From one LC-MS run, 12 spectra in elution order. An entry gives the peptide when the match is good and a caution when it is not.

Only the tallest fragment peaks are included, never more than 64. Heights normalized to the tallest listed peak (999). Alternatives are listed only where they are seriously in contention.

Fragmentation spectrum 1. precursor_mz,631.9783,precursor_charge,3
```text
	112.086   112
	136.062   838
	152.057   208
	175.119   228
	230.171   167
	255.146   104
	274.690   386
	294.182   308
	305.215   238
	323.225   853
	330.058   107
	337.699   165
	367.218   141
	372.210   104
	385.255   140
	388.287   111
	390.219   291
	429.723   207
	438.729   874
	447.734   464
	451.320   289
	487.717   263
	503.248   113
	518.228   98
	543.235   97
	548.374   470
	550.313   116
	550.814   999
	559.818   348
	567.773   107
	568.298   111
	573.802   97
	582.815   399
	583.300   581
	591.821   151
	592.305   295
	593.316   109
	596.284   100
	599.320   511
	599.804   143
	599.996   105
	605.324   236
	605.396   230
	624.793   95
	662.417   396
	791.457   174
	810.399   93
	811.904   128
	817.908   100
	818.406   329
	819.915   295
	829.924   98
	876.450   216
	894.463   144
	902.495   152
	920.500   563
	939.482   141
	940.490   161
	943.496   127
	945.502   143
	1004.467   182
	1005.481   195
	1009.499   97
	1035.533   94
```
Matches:
  (+304.21)-RGS(+79.97)SSDEEGGPK(+304.21) (high, 95%)
Peak identities:
mz,ion
451.32,y1
548.37,y2
274.69,y2^2
605.40,y3
662.42,y4
791.46,y5
920.50,y6
1035.53,y7
487.72,b6^2
902.50,y6-18
294.18,b3-98^2
337.70,b4-98^2
876.45,b6-98
438.73,b6-98^2
503.25,b7-98^2
543.24,b7-18^2
567.77,b8-98^2
596.28,b9-98^2
624.79,b10-98^2
599.32,precursor-98^3
112.09,immonium R-17
305.22,whole tag

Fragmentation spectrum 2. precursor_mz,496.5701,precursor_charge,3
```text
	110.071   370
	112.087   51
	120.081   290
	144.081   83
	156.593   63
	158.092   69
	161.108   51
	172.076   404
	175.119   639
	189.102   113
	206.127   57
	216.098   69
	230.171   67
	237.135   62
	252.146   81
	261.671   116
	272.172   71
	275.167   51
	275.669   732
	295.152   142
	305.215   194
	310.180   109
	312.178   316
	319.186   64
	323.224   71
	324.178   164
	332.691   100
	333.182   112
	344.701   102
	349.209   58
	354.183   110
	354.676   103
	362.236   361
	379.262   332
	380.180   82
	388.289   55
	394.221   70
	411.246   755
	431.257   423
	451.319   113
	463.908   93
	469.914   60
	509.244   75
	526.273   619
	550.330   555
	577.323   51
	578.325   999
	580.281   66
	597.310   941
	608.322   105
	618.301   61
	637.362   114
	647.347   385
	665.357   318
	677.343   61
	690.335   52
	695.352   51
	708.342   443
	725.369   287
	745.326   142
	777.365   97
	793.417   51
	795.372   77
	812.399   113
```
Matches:
  (+304.21)-GS(+79.97)FSQADVHR (very high, 99%)
Peak identities:
mz,ion
175.12,y1
312.18,y2
156.59,y2^2
411.25,y3
206.13,y3^2
526.27,y4
597.31,y5
725.37,y6
812.40,y7
362.24,b1
158.09,y1-17
295.15,y2-17
394.22,y3-17
509.24,y4-17
580.28,y5-17
708.34,y6-17
354.18,y6-18^2
354.68,y6-17^2
795.37,y7-17
431.26,b2-98
578.33,b3-98
665.36,b4-98
745.33,b4-18
793.42,b5-98
463.91,precursor-98^3
216.10,SQ internal
237.14,VH internal
110.07,immonium H
112.09,immonium R-17
120.08,immonium F
305.22,whole tag

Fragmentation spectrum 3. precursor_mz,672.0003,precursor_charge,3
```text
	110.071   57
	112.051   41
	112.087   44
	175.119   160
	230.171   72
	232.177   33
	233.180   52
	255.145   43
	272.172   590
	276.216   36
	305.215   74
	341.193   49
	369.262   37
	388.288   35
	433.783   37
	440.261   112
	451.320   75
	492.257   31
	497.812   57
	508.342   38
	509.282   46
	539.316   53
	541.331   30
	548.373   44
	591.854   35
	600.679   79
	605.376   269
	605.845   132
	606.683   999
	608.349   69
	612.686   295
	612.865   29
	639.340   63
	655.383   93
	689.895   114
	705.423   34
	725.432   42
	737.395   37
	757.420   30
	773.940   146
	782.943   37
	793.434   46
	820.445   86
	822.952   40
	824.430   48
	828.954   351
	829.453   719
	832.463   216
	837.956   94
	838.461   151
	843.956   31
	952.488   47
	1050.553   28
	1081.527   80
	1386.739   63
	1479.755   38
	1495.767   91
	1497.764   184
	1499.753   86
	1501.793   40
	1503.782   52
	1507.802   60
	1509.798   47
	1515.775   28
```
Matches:
  (+304.21)-K(+304.21)EQSEVS(+79.97)VS(+79.97)PR (very high, 99%)
Peak identities:
mz,ion
175.12,y1
272.17,y2
369.26,b1^2
433.78,b2^2
497.81,b3^2
541.33,b4^2
605.85,b5^2
655.38,b6^2
255.15,y2-17
341.19,y3-98
440.26,y4-98
689.90,b7-98^2
639.34,precursor-98^3
112.09,immonium R-17
305.22,whole tag

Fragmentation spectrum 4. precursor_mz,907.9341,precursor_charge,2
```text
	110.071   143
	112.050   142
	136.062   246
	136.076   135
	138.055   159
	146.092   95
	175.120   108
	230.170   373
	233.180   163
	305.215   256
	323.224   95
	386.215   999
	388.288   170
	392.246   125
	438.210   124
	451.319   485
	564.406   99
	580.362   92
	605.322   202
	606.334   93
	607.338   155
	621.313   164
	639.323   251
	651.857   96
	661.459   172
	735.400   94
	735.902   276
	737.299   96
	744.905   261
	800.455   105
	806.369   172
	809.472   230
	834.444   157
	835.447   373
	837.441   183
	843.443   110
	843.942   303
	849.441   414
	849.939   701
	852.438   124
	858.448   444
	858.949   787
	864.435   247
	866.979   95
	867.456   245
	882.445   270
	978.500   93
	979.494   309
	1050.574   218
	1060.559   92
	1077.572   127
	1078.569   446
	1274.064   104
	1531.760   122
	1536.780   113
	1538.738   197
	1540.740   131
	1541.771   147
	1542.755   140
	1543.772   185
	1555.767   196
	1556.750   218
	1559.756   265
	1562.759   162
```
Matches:
  (+304.21)-SSQLDSGVPSS(+79.97)PGGR (high, 90%)
  (+304.21)-SSQLDSGVPS(+79.97)SPGGR (very low, 10%)
Peak identities, taking the likeliest candidate:
mz,ion
175.12,y1
386.22,y4
737.30,y7
392.25,b1
607.34,b3
835.45,b5
979.49,b7
1078.57,b8
639.32,y7-98
882.45,y10-98
1060.56,b8-18
1050.57,a8
858.95,precursor-98^2
305.22,whole tag

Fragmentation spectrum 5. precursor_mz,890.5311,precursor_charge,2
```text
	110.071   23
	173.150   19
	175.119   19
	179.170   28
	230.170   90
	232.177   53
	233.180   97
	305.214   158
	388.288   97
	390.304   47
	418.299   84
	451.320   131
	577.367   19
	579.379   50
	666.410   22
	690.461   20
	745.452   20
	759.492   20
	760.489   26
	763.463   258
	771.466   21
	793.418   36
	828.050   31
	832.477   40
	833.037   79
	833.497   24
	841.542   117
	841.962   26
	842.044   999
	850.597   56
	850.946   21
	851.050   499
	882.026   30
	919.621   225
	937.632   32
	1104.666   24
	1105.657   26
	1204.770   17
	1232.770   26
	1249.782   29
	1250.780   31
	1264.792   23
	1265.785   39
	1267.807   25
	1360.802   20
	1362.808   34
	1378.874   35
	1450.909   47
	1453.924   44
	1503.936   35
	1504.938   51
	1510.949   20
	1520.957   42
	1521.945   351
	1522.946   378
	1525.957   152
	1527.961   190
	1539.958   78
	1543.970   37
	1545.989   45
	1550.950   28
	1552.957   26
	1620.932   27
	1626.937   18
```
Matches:
  (+304.21)-LK(+304.21)S(+79.97)PSQK(+304.21) (very high, 99%)
Peak identities:
mz,ion
451.32,y1
579.38,y2
666.41,y3
763.46,y4
418.30,b1
850.60,b2
745.45,y4-18
832.48,y5-98
1264.79,y6-98
919.62,b3-98
390.30,a1
841.54,precursor-98^2
305.21,whole tag

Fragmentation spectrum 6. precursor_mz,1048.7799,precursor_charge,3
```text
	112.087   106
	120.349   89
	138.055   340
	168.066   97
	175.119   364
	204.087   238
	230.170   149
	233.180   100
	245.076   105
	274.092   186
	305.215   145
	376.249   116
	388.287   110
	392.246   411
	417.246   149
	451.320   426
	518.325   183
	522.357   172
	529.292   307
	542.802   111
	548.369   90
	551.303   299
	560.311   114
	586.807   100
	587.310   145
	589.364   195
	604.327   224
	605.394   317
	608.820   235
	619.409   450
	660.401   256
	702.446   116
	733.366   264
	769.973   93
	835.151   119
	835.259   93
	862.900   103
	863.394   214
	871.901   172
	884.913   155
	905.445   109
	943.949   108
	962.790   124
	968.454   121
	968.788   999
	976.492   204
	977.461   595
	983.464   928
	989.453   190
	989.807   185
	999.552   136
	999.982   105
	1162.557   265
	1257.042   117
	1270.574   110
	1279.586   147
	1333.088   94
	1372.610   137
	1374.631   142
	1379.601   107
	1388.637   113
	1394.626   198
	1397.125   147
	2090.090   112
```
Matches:
  (+304.21)-SPDEATAADQES(+79.97)EDDLSASRTS(+79.97)LER (moderate, 65%)
  (+304.21)-SPDEATAADQES(+79.97)EDDLSASRT(+79.97)SLER (very low, 15%)
  (+304.21)-SPDEATAADQES(+79.97)EDDLS(+79.97)ASRTSLER (very low, 5%)
  (+304.21)-SPDEATAADQES(+79.97)EDDLSAS(+79.97)RTSLER (very low, 5%)
Peak identities, taking the likeliest candidate:
mz,ion
175.12,y1
417.25,y3
392.25,b1
604.33,b3
733.37,b4
905.45,b6
976.49,b7
1162.56,b9
587.31,y5-98
551.30,y10-98^2
608.82,y11-98^2
112.09,immonium R-17
305.22,whole tag

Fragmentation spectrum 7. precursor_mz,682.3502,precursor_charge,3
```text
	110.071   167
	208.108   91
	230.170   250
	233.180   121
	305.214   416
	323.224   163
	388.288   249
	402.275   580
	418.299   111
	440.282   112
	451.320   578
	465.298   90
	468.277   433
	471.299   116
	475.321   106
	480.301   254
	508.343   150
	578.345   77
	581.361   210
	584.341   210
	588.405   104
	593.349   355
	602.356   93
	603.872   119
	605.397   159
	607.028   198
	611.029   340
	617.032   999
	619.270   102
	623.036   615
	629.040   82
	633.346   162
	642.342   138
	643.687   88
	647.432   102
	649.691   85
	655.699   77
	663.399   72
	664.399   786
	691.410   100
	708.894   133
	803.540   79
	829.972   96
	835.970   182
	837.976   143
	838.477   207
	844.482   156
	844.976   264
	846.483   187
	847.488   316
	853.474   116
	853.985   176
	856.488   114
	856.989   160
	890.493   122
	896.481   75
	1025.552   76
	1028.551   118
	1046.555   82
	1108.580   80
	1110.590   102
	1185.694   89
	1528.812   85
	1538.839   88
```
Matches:
  (+304.21)-YIT(+79.97)PESS(+79.97)PVRK(+304.21) (moderate, 80%)
  (+304.21)-YIT(+79.97)PES(+79.97)SPVRK(+304.21) (very low, 15%)
Peak identities, taking the likeliest candidate:
mz,ion
451.32,y1
803.54,y4
402.28,y4^2
642.34,y8^2
468.28,b1
581.36,b2
480.30,y6-98^2
1185.69,y8-98
593.35,y8-98^2
664.40,b3-98
890.49,b5-98
440.28,a1
649.69,precursor-98^3
305.21,whole tag

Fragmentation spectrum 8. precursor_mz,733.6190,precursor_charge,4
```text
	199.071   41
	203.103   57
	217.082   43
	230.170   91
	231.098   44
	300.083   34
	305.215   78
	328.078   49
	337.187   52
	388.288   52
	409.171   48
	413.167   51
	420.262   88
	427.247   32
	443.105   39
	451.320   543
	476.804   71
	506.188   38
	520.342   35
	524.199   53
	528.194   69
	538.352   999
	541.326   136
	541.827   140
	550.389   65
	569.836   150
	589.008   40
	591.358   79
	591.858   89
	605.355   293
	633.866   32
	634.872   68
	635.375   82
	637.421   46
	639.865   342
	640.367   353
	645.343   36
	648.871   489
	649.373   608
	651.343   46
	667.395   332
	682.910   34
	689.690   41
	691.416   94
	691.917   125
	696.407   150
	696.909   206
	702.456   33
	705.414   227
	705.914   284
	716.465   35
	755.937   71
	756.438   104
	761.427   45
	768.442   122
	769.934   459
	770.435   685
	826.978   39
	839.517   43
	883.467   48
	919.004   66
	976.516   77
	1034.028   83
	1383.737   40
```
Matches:
  (+304.21)-RQLHLEGASLELS(+79.97)DDDTESK(+304.21) (very high, 98%)
Peak identities:
mz,ion
451.32,y1
538.35,y2
667.40,y3
768.44,y4
883.47,y5
702.46,b3
839.52,b4
420.26,b4^2
476.80,b5^2
541.33,b6^2
569.84,b7^2
605.36,b8^2
648.87,b9^2
705.41,b10^2
769.93,b11^2
520.34,y2-18
639.87,b9-18^2
696.41,b10-18^2
761.43,b11-17^2
199.07,DT-18 internal
203.10,TE-28 internal
217.08,DT internal
231.10,TE internal
305.22,whole tag
541.83,b6^2+i
640.37,b9-18^2+i
649.37,b9^2+i
696.91,b10-18^2+i
705.91,b10^2+i
770.44,b11^2+i

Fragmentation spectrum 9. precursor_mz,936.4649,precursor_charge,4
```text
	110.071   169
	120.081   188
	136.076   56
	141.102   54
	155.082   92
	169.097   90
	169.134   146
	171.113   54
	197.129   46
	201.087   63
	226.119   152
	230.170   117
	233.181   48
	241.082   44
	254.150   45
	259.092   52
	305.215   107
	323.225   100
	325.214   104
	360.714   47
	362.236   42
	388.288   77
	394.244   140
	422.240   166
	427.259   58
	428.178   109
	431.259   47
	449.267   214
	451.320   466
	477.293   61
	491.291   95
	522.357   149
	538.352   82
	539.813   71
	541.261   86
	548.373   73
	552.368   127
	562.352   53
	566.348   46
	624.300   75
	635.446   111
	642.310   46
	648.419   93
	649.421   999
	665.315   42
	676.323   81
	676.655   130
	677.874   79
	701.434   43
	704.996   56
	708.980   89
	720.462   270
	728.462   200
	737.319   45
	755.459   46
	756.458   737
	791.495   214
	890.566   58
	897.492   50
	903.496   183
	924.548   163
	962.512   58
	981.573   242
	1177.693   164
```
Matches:
  (+304.21)-GSPPLPAGPVPSQDITLS(+79.97)S(+79.97)EEEAEVAAPTK(+304.21) (very low, 20%)
  (+304.21)-GSPPLPAGPVPS(+79.97)QDITLS(+79.97)SEEEAEVAAPTK(+304.21) (very low, 20%)
  (+304.21)-GSPPLPAGPVPS(+79.97)QDITLSS(+79.97)EEEAEVAAPTK(+304.21) (very low, 15%)
  (+304.21)-GSPPLPAGPVPS(+79.97)QDIT(+79.97)LSSEEEAEVAAPTK(+304.21) (very low, 10%)
Peak identities, taking the likeliest candidate:
mz,ion
451.32,y1
552.37,y2
649.42,y3
325.21,y3^2
720.46,y4
791.50,y5
890.57,y6
362.24,b1
449.27,b2
756.46,b5
924.55,b7
981.57,b8
1177.69,b10
431.26,b2-18
728.46,a5
141.10,PA-28 internal
155.08,GP internal
169.10,PA internal
169.13,PV-28 internal
171.11,VA internal
197.13,PV internal
201.09,EA internal
226.12,PAG internal
241.08,EE-18 internal
254.15,GPV internal
259.09,EE internal
422.24,PAGPV internal
428.18,PSQD internal
541.26,PSQDI internal
624.30,PVPSQD internal
642.31,PSQDIT internal
305.22,whole tag

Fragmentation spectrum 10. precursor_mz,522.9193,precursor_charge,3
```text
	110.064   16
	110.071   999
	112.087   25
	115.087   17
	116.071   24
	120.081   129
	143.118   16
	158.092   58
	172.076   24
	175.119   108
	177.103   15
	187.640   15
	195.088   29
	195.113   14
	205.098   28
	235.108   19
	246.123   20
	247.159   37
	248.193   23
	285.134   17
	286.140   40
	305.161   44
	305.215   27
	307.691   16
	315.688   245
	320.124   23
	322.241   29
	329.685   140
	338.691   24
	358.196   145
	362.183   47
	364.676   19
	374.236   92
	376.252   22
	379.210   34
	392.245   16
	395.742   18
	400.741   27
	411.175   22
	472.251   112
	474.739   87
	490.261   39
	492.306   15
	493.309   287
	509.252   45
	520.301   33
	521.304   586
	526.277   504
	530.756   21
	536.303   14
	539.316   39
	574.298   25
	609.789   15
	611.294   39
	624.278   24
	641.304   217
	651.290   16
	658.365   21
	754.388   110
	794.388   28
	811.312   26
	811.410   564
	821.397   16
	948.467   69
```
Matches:
  (+304.21)-S(+79.97)FHGLDFGFR (very high, 99%)
Peak identities:
mz,ion
175.12,y1
379.21,y3
526.28,y4
641.30,y5
754.39,y6
811.41,y7
948.47,y8
474.74,y8^2
158.09,y1-17
305.16,y2-17
362.18,y3-17
509.25,y4-17
624.28,y5-17
794.39,y7-17
521.30,b2-98
658.37,b3-98
329.69,b3-98^2
358.20,b4-98^2
472.25,b6-98^2
574.30,b8-98^2
490.26,precursor-98^3
177.10,FG-28 internal
195.09,HG internal
205.10,FG internal
285.13,FH internal
286.14,GLD internal
320.12,DFG internal
110.07,immonium H
112.09,immonium R-17
120.08,immonium F
305.22,whole tag

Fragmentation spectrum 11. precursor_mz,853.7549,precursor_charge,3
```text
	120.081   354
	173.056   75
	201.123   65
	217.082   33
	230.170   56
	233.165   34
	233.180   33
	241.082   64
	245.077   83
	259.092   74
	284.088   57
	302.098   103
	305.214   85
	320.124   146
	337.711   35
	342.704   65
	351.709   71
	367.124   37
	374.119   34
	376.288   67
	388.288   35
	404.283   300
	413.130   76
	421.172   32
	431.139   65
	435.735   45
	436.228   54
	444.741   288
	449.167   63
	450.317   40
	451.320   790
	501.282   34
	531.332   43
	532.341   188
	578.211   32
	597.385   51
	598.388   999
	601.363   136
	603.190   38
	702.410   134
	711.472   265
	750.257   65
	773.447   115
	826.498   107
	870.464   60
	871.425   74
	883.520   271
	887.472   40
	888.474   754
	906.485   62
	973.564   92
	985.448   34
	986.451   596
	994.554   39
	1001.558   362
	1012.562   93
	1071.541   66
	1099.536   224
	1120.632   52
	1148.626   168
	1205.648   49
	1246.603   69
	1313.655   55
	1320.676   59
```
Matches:
  (+304.21)-VQS(+79.97)TADIFGDEEGDLFK(+304.21) (high, 90%)
  (+304.21)-VQST(+79.97)ADIFGDEEGDLFK(+304.21) (very low, 10%)
Peak identities, taking the likeliest candidate:
mz,ion
451.32,y1
598.39,y2
711.47,y3
826.50,y4
883.52,y5
1012.56,y6
1313.66,y9
404.28,b1
532.34,b2
871.43,b5
986.45,b6
1099.54,b7
1246.60,b8
994.55,y6-18
601.36,b3-98
702.41,b4-98
773.45,b5-98
888.47,b6-98
1001.56,b7-98
1148.63,b8-98
1205.65,b9-98
1320.68,b10-98
376.29,a1
1071.54,a7
173.06,GD internal
217.08,DE-28 internal
241.08,EE-18 internal
245.08,DE internal
259.09,EE internal
284.09,GDE-18 internal
302.10,GDE internal
320.12,FGD internal
374.12,DEE internal
431.14,GDEE internal
449.17,FGDE internal
120.08,immonium F
305.21,whole tag

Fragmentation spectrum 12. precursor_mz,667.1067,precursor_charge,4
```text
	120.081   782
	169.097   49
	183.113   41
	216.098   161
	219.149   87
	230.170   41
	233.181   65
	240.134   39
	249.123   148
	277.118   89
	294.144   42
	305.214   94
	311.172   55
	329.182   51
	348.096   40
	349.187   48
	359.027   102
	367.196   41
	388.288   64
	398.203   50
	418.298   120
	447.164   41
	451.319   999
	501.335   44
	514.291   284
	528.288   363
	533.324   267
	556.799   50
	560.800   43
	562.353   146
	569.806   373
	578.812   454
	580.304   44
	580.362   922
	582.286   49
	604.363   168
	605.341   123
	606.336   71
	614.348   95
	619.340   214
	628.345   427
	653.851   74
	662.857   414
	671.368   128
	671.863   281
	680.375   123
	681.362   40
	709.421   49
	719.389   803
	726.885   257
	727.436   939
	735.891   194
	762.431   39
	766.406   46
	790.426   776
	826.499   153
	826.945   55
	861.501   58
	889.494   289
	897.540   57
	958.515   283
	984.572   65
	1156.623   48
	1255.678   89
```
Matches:
  (+304.21)-LDADAVS(+79.97)PTVSQLSAVFEK(+304.21) (very high, 98%)
Peak identities:
mz,ion
451.32,y1
580.36,y2
727.44,y3
826.50,y4
897.54,y5
984.57,y6
418.30,b1
533.32,b2
604.36,b3
719.39,b4
790.43,b5
889.49,b6
562.35,y2-18
709.42,y3-18
958.52,b7-98
1156.62,b9-98
1255.68,b10-98
762.43,a5
861.50,a6
216.10,SQ internal
249.12,FE-28 internal
277.12,FE internal
311.17,SQL-18 internal
329.18,SQL internal
120.08,immonium F
305.21,whole tag

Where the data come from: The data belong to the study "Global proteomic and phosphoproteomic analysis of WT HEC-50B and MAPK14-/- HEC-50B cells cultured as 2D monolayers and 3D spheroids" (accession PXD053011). Source species: Homo sapiens. The study asks how 3D spheroid culture, which mimics malignant peritoneal effusion, changes the proteome and phosphoproteome of high grade endometrial carcinoma cells, and whether the kinase MAPK14 (p38a) is needed for these changes. Wild type and MAPK14 knockout HEC-50B cells were grown as 2D monolayers or 3D spheroids for 12 days in biological triplicate, then TMTpro 16plex labelled and pooled. These runs are the phosphopeptide-enriched fractions of the pooled plex. Recorded for this sample: strain: HEC-50B; material: cells; time: 12 days culture; extract: phosphopeptides (Fe-NTA enrichment); mixed conditions: wild type and MAPK14 knockout, 2D monolayer and 3D spheroid; fraction: 1. Enzyme: trypsin. Spectra were recorded on Orbitrap Exploris 480 using HCD fragmentation.